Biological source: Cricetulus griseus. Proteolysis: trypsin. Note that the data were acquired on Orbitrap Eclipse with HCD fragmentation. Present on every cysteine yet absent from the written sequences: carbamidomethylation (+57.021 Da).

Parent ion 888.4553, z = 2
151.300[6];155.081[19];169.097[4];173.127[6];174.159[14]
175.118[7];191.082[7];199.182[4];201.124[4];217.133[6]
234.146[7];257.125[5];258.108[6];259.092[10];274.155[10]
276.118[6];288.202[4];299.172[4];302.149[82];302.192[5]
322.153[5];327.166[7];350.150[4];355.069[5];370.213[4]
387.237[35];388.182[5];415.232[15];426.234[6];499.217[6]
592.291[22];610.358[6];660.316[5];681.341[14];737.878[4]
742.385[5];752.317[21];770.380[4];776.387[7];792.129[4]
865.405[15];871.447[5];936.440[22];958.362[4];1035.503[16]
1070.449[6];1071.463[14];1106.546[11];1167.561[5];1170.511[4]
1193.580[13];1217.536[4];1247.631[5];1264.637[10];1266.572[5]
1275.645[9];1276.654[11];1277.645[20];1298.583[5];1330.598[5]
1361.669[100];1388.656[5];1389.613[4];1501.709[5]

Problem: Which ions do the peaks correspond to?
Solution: y2 234.146, y6 592.291, y7 752.317, y8 865.405, y9 936.440, y10 1035.503, y11 1106.546, y12 1193.580, y14 1361.669, y14^2 681.341, y15^2 737.878, b2 155.081, b3 302.149, b4 415.232, a3 274.155, a4 387.237, internal-PA 169.097, internal-PASA 327.166, internal-PASAV 426.234

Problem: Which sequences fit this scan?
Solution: GPFLPASAVALCPSSSSK, 90%

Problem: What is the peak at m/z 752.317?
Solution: That peak, m/z 752.317, is y7: the last 7 residues (CPSSSSK), charge 1+.

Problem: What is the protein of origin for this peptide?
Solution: FAST kinase domain-containing protein 4 (Tbrg4, G3HMC7), residues 468 to 485.